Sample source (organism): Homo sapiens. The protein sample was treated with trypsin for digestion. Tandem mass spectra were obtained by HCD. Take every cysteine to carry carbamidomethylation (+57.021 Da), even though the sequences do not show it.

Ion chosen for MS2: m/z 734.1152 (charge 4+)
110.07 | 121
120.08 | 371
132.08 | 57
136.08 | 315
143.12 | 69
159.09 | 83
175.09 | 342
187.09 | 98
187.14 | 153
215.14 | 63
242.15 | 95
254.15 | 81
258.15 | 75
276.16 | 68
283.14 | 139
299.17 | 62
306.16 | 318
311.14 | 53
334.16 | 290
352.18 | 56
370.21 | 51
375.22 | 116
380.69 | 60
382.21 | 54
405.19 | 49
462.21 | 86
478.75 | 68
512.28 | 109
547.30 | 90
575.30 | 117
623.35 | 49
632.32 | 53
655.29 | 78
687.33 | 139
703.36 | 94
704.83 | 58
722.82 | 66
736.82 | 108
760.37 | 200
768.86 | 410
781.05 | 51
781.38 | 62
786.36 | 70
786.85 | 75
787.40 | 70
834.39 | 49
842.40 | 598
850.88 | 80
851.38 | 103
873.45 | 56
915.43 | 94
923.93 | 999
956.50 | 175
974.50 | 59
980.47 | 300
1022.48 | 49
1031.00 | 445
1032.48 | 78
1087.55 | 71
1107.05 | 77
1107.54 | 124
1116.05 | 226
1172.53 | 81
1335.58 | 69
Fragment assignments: 110.07 [immonium H]; 120.08 [immonium F]; 136.08 [immonium Y]; 159.09 [immonium W]; 187.14 [int(LT-28)]; 215.14 [int(LT)]; 242.15 [int(LQ)]; 258.15 [y2-18]; 276.16 [y2]; 283.14 [int(YF-28)]; 299.17 [int(GLQ)]; 306.16 [a2]; 311.14 [int(YF)]; 334.16 [b2]; 370.21 [int(AGLQ)]; 375.22 [y3]; 405.19 [b3]; 462.21 [b4]; 512.28 [y4]; 547.30 [a5]; 575.30 [b5]; 687.33 [y11^2]; 703.36 [b6]; 760.37 [b7]; 768.86 [y12^2]; 787.40 [y6]; 842.40 [y13^2]; 873.45 [b8]; 915.43 [y14-17^2]; 923.93 [y14^2]; 956.50 [b9-18]; 974.50 [b9]; 980.47 [y15^2]; 1022.48 [y16-17^2]; 1031.00 [y16^2]; 1087.55 [y17^2]; 1107.05 [y18-18^2]; 1107.54 [y18-17^2]; 1116.05 [y18^2]
Candidate: FWAGLQGLTIYFYNSNRDFQHVEK
Assignment confidence: confident
PTMs: none; Monoisotopic mass: 2932.4297 Da; Mass error: +0.7 ppm; Matched intensity: 78%; Bond coverage: 16 of 23; From protein: Signal-transducing adaptor protein 2 (STAP2, Q9UGK3); Location: 39-62